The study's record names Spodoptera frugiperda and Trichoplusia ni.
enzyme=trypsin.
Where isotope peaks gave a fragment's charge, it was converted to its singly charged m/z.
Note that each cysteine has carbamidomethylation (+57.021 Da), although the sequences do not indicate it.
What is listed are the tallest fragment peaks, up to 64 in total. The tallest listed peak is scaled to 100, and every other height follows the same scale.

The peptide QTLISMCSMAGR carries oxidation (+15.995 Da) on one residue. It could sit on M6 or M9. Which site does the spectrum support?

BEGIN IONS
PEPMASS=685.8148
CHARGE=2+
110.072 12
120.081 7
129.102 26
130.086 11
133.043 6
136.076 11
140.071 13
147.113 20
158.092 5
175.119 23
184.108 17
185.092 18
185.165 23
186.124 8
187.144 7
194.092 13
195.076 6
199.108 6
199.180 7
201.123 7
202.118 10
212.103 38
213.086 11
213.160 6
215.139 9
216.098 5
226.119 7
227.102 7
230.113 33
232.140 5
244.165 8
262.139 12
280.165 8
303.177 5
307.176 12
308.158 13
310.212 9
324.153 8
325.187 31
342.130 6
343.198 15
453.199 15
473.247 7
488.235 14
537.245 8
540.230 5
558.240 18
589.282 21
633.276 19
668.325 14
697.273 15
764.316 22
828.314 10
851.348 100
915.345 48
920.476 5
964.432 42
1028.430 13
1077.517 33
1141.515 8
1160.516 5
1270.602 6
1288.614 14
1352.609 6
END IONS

The modification sits at M9, so the peptide is QTLISMCSM(ox)AGR. The evidence from y5 at 537.245 and y6 at 697.273 fits M9 and not M6.

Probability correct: 0.99
Fragment matches: 133.04 imm C(cam), 158.09 y1-NH3, 175.12 y1, 202.12 a2, 212.10 b2-H2O, 213.09 b2-NH3, 230.11 b2, 232.14 y2, 303.18 y3, 325.19 b3-H2O, 343.20 b3, 473.25 y5-CH4SO, 537.25 y5, 633.28 y6-CH4SO, 697.27 y6, 764.32 y7-CH4SO, 828.31 y7, 851.35 y8-CH4SO, 915.35 y8, 964.43 y9-CH4SO, 1028.43 y9, 1077.52 y10-CH4SO, 1141.52 y10